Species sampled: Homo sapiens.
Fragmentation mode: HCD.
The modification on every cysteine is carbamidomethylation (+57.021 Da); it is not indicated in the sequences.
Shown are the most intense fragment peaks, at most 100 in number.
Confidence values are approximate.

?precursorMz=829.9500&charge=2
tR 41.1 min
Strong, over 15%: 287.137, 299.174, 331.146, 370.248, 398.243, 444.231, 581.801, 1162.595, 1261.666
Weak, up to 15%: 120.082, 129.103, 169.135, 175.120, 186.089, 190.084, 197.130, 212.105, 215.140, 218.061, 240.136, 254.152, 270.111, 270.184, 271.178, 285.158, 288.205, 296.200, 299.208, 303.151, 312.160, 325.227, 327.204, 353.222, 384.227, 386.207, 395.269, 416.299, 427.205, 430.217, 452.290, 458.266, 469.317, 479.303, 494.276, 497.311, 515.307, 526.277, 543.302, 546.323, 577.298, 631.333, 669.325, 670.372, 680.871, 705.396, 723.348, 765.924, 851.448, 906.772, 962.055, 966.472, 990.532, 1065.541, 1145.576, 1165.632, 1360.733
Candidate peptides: {"GAGLVVPVDKNDVGYR": "confident"}
Modifications: none
Mass error: +4.0 ppm
Cleavages seen: 11 of 15
Organism: Homo sapiens
Residues whose order the peaks leave open: G1-A2, N11-D12, V13-Y15
Annotated peaks: 169.14 internal VP-CO, 175.12 y1, 186.09 b3, 197.13 internal VP, 270.18 internal GLV, 271.18 a4, 296.20 internal VVP, 299.17 b4, 312.16 internal PVD, 370.25 a5, 395.27 internal VVPV, 398.24 b5, 469.32 a6, 479.30 b6-H2O, 494.28 y4, 497.31 b6, 581.80 y10(2+), 631.33 y11(2+), 669.33 internal PVDKND, 680.87 y12(2+), 723.35 y6, 765.92 y14(2+), 851.45 y7, 966.47 y8, 1065.54 y9, 1145.58 y10-NH3, 1162.60 y10, 1165.63 b12, 1261.67 y11, 1360.73 y12